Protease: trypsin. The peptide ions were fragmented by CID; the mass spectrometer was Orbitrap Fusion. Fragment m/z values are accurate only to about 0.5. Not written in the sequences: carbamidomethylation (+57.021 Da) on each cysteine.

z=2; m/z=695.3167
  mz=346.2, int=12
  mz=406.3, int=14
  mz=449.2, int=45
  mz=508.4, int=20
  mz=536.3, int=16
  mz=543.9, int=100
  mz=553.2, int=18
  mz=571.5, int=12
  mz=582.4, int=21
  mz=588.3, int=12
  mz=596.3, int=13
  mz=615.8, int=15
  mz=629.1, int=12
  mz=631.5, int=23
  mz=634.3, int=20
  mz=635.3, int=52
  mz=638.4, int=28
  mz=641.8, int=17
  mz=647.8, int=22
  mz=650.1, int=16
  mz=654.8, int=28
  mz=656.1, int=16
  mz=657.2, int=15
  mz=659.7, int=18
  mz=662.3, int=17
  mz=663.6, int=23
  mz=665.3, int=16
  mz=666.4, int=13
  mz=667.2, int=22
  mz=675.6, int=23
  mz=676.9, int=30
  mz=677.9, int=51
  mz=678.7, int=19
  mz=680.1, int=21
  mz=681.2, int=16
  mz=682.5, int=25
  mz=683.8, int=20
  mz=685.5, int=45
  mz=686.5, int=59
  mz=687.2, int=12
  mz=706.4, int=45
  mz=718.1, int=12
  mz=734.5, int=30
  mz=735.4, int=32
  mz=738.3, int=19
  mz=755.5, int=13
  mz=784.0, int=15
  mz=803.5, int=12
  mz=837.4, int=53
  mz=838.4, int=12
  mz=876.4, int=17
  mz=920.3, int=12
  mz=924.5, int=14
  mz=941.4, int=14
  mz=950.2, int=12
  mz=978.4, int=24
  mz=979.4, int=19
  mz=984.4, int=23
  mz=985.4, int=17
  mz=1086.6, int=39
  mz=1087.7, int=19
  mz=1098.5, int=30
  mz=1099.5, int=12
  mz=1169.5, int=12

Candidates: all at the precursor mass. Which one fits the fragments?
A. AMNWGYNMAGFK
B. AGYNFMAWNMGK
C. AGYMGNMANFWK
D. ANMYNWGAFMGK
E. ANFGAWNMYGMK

Option B: AGYNFMAWNMGK. Matched fragment ions of the b and y series: 4 for A, 13 for B, 4 for C, 3 for D and 2 for E.

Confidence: 99%
Annotation: {"449.2": "y4", "635.3": "y5", "706.4": "y6", "837.4": "y7", "984.4": "y8", "1098.5": "y9", "631.5": "y10^2", "406.3": "b4", "553.2": "b5", "755.5": "b7", "941.4": "b8", "536.3": "b5-17", "667.2": "b6-17", "738.3": "b7-17", "1169.5": "b10-17", "686.5": "precursor-18^2", "838.4": "y7 isotope", "985.4": "y8 isotope", "1099.5": "y9 isotope"}